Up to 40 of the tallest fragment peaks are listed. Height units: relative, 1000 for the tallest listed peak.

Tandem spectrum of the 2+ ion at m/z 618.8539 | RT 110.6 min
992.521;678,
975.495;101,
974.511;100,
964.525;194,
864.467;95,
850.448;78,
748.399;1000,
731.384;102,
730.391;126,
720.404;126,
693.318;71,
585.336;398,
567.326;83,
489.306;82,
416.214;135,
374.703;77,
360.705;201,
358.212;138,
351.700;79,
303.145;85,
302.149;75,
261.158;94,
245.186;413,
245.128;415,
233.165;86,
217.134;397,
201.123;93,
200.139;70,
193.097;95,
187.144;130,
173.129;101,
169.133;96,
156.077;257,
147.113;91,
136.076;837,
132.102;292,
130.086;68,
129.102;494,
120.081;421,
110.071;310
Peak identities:
120.081,immonium F
132.102,y1
136.076,immonium Y
217.134,internal PF-CO
233.165,internal FL-CO
245.128,internal PF
245.186,y2
261.158,internal FL
358.212,internal PFL
374.703,b7²⁺
489.306,y4
567.326,b6-H2O
585.336,b6
720.404,a7
730.391,b7-H2O
748.399,b7
964.525,a9
974.511,b9-H2O
975.495,b9-NH3
992.521,b9
Call: KLGANTYPFLL
How sure: probable
Modifications: none
Chemical formula: C60H93N13O15
Monoisotopic mass: 1235.6914 Da
Bonds covered: 4 of 10
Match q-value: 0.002
Protein's organism: Bos taurus
Measured neutral mass: 1235.693 Da
Residues the ladder does not order: K1-T6, P8-F9

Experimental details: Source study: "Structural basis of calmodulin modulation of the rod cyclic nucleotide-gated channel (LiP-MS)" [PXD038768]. The sample material stems from Bos taurus. Sample conditions: material: rod outer segment membranes. The digesting enzyme was trypsin. Fragmentation: HCD; instrument: Orbitrap Exploris 480.